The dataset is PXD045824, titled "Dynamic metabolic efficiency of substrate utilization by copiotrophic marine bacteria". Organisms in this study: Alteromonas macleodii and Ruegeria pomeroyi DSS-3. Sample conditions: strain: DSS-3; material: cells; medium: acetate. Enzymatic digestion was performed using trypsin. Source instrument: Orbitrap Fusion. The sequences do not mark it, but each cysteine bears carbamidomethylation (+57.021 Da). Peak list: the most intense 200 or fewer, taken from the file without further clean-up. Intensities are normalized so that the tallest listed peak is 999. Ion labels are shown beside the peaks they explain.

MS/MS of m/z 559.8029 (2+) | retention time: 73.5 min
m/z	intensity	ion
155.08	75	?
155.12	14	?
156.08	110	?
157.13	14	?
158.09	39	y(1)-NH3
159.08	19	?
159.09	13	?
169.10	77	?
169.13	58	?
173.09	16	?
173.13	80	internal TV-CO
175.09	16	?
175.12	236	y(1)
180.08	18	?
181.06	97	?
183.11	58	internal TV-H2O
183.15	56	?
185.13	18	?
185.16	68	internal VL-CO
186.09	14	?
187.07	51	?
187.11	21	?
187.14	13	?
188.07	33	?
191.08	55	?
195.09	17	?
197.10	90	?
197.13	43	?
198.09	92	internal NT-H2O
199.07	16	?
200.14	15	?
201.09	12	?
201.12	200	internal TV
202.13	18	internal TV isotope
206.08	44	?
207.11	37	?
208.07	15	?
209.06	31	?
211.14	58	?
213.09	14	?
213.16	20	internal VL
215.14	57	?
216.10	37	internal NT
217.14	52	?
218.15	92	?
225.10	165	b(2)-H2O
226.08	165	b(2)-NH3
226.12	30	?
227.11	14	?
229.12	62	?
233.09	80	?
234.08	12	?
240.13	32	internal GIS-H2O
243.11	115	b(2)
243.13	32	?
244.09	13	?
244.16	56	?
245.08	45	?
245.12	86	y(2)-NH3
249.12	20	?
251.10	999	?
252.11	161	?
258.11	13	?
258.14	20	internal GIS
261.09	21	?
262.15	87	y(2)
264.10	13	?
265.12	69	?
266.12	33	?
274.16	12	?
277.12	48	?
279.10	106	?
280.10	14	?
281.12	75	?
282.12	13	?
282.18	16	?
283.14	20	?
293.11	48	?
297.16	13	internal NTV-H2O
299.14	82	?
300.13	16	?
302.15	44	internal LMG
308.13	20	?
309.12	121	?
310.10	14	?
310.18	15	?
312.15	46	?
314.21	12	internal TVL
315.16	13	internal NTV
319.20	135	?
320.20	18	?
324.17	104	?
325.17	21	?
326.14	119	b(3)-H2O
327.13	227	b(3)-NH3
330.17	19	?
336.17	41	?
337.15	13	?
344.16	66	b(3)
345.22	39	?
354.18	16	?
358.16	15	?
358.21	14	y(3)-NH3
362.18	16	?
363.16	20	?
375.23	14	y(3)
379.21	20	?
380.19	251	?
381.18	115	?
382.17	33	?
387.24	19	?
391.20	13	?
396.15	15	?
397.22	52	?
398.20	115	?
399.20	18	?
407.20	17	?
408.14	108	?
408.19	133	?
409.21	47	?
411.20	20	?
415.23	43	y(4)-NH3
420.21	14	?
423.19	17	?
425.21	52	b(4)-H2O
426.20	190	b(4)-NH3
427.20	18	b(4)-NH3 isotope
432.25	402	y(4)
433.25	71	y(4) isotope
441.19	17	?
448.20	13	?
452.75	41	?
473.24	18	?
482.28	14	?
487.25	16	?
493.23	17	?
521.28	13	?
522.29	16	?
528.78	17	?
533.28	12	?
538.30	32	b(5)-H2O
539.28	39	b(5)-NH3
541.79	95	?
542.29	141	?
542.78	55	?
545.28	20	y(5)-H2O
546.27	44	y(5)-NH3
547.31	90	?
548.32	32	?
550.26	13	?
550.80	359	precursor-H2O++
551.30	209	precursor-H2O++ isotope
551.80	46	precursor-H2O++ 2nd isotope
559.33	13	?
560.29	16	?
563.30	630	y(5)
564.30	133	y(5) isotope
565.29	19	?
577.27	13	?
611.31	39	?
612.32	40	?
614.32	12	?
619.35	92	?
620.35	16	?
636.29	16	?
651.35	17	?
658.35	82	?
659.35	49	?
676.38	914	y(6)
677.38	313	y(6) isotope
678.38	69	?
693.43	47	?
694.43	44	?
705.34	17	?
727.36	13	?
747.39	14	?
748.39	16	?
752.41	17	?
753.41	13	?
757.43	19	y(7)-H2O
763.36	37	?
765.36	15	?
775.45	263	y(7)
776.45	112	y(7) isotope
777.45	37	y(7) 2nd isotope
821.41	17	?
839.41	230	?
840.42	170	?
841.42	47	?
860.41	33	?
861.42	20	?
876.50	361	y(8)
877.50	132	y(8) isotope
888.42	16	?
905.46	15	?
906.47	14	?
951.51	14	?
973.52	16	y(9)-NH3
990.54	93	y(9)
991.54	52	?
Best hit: QNTVLMGISR
Estimated confidence: confident
Could also be: none found
Modified residues: none
Calculated monoisotopic mass: 1117.5914 Da
Precursor mass error: -0.1 ppm
Intensity explained: 48%
Cleavages seen: 9 of 9
From protein: TrkA-C domain protein (SPO1076, Q5LUH8)
Location: 336-345
Protein's organism: Ruegeria pomeroyi
Neutral mass: 1117.591 Da
Order not fixed by the main ion series: none